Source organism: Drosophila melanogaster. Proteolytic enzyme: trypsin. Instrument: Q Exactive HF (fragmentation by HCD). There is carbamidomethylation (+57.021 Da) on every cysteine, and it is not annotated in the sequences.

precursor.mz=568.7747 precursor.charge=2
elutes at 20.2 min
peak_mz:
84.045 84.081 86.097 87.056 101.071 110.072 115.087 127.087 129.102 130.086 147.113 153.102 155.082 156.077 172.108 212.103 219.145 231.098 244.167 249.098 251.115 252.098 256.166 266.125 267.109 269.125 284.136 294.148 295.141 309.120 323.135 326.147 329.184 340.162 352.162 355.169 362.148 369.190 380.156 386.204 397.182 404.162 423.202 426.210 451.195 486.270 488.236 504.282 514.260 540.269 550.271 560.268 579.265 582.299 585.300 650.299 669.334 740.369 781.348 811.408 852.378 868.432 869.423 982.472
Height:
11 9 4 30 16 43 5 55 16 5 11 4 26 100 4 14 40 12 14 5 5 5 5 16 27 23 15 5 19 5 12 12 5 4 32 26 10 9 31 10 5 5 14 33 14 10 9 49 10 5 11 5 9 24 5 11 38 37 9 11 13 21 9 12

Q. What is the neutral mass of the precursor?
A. A neutral mass of 1135.535 Da follows from (m/z − 1.00728) × 2.

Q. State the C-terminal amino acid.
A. Histidine [H].

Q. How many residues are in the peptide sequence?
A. 13 residues.

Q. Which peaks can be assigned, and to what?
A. 156.08: y1 | 284.14: y2 | 426.21: y4 | 582.30: y6 | 669.33: y7 | 740.37: y8 | 811.41: y9 | 868.43: y10 | 982.47: y11 | 540.27: y12^2 | 155.08: b2 | 269.13: b3 | 326.15: b4 | 397.18: b5 | 266.13: y2-H2O | 267.11: y2-NH3 | 251.12: b3-H2O | 252.10: b3-NH3 | 309.12: b4-NH3 | 380.16: b5-NH3 | 451.20: b6-NH3 | 127.09: a2 | 369.19: a5 | 560.27: prec-NH3^2 | 212.10: PN internal | 340.16: PNGA internal | 84.05: immonium Q-NH3 | 87.06: immonium N | 101.07: immonium Q | 110.07: immonium H

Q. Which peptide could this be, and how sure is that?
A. GPNGAASGVAAQH - near certain

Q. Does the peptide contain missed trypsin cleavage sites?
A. Count: 0.

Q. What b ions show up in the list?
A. b2, b3, b4 and b5.

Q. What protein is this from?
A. Pyruvate dehydrogenase E1 component subunit beta, mitochondrial (Pdhb, Q7K5K3), residues 142 to 154.